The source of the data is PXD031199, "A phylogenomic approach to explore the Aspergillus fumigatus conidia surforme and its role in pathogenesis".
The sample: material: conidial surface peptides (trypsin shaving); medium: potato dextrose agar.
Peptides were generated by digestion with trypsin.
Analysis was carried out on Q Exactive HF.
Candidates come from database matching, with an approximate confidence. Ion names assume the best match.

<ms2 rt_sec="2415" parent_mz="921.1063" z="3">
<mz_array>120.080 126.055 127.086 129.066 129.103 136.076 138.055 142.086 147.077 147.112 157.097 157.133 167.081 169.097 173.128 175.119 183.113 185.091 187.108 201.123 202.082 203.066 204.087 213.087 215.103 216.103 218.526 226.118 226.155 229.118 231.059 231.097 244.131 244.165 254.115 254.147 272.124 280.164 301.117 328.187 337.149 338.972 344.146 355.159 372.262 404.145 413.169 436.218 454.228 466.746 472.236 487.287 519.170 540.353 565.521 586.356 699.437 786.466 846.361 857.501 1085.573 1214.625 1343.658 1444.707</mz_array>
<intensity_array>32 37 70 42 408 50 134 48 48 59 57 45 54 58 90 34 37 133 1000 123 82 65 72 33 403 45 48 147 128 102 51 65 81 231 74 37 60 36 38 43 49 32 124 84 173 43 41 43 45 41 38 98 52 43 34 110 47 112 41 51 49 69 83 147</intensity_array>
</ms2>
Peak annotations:
147.112	y1
244.165	y2
372.262	y3
487.287	y4
586.356	y5
699.437	y6
786.466	y7
857.501	y8
1085.573	y10
1214.625	y11
1343.658	y12
1444.707	y13
215.103	b2
328.187	b3
846.361	b8
129.103	y1-H2O
226.155	y2-H2O
187.108	a2
157.097	internal SP-CO
167.081	internal SP-H2O
173.128	internal TV-CO
183.113	internal TV-H2O
185.091	internal SP
201.123	internal TV
202.082	internal SN
203.066	internal DS
213.087	internal TE-H2O
229.118	internal ID
231.059	internal DD
231.097	internal TE
254.115	internal SPS-H2O
272.124	internal SPS
344.146	internal IDD
472.236	internal PSSTV
216.103	b2 isotope
Top candidate: DVIDDSNSPSSTVTEENNASIVDKPK
Certainty: 0.99
Modifications: none
Chemical formula: C113H185N31O49
Calculated monoisotopic mass: 2760.2937 Da
Explained intensity: 74%
Bonds covered: 15 of 25
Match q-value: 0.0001
Precursor neutral mass: 2760.297 Da
Termini: one end was not made by the enzyme